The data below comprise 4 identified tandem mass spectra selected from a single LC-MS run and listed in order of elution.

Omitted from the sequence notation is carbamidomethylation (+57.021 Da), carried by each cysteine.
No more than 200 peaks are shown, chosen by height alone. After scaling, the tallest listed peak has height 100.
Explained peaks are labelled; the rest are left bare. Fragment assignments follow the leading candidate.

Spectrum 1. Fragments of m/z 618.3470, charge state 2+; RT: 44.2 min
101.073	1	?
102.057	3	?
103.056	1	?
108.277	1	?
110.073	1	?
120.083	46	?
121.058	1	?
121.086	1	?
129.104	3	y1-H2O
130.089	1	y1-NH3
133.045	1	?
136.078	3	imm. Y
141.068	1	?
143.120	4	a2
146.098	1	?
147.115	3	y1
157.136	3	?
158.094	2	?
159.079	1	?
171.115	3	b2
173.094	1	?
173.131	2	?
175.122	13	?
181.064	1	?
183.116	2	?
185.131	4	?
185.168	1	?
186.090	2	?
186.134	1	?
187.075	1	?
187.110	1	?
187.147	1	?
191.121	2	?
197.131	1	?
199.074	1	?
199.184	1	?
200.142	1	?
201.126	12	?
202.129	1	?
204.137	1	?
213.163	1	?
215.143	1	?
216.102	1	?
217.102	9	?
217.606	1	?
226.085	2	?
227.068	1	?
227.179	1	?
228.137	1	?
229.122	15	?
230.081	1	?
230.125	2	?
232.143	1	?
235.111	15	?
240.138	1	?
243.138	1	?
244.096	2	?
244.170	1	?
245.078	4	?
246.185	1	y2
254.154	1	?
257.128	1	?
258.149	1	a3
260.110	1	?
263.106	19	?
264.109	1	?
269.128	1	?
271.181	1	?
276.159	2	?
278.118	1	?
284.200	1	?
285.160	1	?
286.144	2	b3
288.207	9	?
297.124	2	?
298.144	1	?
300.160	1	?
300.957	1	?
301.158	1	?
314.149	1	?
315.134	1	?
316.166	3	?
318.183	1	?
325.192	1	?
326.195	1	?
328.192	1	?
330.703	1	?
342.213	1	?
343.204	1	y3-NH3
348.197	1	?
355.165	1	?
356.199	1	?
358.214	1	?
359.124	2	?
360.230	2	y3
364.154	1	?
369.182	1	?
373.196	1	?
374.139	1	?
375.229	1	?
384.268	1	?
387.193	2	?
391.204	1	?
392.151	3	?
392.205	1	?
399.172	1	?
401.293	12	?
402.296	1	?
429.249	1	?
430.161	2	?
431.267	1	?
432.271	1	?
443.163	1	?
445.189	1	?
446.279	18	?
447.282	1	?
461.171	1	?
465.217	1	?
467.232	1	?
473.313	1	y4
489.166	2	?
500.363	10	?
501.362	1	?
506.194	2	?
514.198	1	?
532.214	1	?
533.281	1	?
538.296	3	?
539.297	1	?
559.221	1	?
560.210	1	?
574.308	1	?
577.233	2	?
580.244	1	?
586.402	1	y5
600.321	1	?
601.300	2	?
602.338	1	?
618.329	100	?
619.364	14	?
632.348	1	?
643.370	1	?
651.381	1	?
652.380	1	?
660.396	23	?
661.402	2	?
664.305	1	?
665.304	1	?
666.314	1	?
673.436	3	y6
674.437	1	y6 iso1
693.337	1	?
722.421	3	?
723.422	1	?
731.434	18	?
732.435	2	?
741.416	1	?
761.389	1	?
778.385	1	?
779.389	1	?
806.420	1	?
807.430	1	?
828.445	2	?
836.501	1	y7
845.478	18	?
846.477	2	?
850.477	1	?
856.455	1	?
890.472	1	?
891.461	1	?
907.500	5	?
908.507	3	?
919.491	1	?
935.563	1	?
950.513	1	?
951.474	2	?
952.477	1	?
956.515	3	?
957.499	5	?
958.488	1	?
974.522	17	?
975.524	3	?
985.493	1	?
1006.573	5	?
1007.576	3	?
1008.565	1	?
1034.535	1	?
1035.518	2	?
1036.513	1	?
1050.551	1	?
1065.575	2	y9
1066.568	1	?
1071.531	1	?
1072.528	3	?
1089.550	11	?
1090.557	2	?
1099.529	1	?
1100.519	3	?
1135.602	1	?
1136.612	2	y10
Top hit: VADNYSLINVK
Probability: 90%
Lower-ranked matches: VEVGQAIYVEK at M+1, 5%
More than one peptide fits the precursor and some of the fragments.
Calculated monoisotopic mass: 1234.6558 Da
Precursor error: +19.2 ppm
Probably mixed in: FDENACVIIR (2+), giving y1 175.122, b2 263.106, y2 288.207, b3 392.151, y3 401.293, y4 500.363, b4 506.194, b5 577.233, y5 660.396, y6 731.434, y7 845.478, y8 974.522, y9 1089.550

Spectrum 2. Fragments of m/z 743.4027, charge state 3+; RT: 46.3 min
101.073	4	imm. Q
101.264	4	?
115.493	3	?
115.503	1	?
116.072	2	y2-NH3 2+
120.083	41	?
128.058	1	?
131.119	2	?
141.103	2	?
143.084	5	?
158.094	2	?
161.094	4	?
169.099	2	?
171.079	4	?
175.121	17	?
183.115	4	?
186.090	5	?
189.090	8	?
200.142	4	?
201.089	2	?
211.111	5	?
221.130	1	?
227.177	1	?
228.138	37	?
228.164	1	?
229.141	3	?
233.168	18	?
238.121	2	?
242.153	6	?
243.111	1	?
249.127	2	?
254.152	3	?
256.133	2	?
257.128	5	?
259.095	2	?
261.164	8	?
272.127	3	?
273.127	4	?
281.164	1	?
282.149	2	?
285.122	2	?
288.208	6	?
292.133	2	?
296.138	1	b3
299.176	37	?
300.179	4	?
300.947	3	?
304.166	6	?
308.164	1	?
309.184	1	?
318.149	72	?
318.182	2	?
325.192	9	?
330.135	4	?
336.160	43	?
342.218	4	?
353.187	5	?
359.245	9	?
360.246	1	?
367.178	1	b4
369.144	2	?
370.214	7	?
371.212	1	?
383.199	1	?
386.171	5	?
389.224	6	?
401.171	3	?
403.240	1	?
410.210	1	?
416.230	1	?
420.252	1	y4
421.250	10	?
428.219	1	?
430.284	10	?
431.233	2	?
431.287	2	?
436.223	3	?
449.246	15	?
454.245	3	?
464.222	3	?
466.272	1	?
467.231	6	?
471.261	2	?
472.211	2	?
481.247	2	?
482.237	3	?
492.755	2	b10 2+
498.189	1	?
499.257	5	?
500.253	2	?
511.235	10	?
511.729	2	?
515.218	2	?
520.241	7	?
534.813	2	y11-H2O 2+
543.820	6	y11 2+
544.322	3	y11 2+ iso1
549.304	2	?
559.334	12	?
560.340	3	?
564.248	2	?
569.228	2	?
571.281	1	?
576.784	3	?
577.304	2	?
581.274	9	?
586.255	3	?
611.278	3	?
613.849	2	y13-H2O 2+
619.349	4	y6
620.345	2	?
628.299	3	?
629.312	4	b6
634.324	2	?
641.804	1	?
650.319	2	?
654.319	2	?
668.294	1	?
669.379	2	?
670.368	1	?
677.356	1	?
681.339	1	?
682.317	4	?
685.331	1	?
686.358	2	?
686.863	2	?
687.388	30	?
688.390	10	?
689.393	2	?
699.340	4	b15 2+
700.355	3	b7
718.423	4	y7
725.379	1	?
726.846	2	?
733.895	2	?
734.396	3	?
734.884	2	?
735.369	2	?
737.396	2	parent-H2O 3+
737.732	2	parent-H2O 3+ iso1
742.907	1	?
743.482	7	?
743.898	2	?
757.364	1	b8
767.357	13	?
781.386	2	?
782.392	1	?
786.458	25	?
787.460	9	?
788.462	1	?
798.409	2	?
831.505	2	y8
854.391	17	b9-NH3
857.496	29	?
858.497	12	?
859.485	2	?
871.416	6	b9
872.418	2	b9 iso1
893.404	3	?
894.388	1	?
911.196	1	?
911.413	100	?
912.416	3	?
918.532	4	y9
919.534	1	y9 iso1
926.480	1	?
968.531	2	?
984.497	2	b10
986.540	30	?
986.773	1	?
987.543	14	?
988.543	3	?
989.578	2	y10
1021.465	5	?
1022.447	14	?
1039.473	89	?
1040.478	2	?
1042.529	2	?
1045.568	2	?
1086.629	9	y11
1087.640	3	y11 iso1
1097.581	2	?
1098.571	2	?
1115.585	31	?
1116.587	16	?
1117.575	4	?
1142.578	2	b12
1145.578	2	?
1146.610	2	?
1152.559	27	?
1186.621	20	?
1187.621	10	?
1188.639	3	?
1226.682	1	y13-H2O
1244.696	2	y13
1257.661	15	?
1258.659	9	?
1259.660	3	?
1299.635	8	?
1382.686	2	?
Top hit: TGHAYVAGNIGTPASLVAQTATK
Probability: 90%
Calculated monoisotopic mass: 2227.1597 Da
Precursor error: +11.9 ppm
Probably mixed in: LNAAEEAVQEAAIR (2+), giving y1 175.121, b2 228.138, y2 288.208, b3 299.176, y3 359.245, b4 370.214, y4 430.284, b5 499.257, b6 628.299, y6 687.388, y7 786.458, b8 798.409, y8 857.496, y9 986.540, y10 1115.585, y11 1186.621, y12 1257.661

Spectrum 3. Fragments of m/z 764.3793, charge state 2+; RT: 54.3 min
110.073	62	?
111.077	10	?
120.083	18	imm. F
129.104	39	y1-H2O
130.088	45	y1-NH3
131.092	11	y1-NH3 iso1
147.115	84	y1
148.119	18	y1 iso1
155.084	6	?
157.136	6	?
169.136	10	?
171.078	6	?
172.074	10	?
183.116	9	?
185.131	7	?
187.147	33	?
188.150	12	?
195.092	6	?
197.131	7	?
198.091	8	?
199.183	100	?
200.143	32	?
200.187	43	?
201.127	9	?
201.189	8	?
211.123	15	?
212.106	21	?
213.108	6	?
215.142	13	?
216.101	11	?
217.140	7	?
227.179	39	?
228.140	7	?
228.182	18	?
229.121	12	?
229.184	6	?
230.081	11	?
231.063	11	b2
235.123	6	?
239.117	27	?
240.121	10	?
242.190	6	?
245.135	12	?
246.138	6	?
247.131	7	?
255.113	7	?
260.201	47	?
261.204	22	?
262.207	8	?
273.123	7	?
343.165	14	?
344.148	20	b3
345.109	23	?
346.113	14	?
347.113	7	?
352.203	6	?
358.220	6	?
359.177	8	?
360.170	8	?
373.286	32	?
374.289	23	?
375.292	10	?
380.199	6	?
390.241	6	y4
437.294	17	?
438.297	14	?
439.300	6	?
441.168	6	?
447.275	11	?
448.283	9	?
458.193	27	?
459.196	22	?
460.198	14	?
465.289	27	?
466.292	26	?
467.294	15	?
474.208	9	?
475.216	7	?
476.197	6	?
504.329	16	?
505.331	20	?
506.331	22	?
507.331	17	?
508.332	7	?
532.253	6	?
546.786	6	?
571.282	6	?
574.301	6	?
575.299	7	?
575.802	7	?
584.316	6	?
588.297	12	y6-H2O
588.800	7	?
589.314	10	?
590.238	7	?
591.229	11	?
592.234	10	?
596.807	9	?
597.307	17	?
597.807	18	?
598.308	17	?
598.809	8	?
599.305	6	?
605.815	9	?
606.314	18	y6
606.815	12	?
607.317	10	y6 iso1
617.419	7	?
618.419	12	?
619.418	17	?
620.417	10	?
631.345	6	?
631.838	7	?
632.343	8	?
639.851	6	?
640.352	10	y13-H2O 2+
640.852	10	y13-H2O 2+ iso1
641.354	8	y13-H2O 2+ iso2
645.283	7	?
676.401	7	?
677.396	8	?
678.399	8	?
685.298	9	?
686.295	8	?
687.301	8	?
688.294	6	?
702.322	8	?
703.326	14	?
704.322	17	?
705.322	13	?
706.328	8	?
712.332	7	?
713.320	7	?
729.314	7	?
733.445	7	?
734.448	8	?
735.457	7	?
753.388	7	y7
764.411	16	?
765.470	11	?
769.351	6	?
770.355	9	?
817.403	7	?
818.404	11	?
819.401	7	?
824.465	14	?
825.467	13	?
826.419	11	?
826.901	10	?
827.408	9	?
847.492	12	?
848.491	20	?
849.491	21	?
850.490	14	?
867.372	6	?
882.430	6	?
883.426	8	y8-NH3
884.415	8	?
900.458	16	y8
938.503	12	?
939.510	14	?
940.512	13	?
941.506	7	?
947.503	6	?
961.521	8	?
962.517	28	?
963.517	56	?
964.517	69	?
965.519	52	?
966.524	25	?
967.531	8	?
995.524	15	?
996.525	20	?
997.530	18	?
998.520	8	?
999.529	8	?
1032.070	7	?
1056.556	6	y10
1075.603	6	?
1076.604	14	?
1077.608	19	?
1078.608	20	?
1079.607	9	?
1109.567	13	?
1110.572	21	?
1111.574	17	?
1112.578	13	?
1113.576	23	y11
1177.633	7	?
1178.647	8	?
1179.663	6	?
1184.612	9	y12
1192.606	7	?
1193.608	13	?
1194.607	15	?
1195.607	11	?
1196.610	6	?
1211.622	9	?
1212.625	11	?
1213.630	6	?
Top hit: DDLAGGVFFSEGVSK
Probability: 99%
Calculated monoisotopic mass: 1526.7253 Da
Precursor error: +12.3 ppm

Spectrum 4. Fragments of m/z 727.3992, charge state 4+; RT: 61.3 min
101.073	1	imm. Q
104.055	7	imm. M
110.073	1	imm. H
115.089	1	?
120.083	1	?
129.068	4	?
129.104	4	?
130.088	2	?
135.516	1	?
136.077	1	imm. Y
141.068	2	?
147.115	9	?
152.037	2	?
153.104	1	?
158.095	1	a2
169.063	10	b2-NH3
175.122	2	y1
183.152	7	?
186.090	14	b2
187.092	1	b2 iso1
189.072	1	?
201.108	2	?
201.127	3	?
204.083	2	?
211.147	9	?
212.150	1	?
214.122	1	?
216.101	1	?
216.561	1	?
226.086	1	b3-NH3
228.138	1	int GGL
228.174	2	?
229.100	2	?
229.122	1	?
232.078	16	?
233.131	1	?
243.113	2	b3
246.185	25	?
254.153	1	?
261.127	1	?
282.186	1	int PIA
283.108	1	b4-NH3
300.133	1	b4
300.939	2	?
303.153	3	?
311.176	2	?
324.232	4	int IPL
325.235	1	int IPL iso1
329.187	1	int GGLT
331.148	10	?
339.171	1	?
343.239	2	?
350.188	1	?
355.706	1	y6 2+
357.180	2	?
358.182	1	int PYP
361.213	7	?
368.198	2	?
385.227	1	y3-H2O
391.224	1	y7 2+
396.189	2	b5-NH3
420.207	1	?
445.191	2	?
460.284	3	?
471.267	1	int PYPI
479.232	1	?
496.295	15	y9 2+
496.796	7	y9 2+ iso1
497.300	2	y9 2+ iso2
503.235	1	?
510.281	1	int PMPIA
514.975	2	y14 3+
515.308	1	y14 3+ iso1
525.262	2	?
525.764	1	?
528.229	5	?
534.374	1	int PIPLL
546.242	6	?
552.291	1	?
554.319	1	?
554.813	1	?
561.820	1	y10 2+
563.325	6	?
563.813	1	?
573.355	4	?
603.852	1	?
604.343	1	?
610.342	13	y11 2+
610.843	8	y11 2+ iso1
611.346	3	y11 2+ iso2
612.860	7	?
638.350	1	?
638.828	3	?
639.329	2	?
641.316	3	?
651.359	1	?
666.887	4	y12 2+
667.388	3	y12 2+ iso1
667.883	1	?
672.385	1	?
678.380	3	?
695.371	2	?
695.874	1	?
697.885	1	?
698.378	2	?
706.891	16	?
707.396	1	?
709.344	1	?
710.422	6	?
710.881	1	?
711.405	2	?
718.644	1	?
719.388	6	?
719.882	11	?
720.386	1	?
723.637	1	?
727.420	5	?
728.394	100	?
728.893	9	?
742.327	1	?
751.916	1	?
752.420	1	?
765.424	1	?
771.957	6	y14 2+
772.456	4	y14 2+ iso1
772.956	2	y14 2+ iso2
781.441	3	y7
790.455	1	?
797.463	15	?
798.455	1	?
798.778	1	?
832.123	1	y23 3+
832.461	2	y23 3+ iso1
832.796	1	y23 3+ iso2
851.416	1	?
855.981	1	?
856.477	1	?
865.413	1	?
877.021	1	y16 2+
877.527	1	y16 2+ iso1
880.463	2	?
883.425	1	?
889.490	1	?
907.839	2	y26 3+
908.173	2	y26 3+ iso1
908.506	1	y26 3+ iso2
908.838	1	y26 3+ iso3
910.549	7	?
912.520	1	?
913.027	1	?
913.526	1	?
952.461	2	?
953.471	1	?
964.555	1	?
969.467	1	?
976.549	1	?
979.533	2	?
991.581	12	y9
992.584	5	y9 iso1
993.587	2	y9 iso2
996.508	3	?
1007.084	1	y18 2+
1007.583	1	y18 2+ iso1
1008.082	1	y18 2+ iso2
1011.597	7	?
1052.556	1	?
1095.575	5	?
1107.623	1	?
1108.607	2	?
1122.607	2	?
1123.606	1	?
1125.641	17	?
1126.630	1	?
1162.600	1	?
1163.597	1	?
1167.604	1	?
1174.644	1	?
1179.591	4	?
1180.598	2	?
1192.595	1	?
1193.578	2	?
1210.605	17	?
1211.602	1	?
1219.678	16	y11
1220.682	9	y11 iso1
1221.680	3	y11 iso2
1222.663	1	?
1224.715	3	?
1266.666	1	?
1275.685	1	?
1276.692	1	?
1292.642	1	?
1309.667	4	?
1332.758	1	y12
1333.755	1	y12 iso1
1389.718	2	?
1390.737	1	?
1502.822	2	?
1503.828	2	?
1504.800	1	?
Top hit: GQGGLTGDAHPYPIPLLPMPIAHGLLDR
Probability: 90%
Calculated monoisotopic mass: 2905.5273 Da
Precursor error: +13.9 ppm

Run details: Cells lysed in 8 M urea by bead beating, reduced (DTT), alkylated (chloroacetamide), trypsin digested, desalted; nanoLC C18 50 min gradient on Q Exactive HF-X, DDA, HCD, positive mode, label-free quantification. Sample details: material: bacterial cells; medium: meat simulation medium; time: exponential growth phase. The sample was digested using trypsin. Instrument and fragmentation method: Q Exactive HF-X, HCD.